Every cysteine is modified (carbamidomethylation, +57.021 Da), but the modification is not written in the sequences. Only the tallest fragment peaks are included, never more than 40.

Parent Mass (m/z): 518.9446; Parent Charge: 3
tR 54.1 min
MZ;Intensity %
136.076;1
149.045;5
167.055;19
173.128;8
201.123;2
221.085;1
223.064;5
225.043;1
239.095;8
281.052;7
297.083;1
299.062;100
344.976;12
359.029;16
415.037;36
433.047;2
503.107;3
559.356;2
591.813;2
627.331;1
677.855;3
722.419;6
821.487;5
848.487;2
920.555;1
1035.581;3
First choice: no reliable match

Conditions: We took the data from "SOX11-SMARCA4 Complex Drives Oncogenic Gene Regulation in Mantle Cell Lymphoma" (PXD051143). The sample under study is from Homo sapiens. Protein digestion was performed with trypsin. Acquisition details: instrument Orbitrap Fusion Lumos, fragmentation HCD.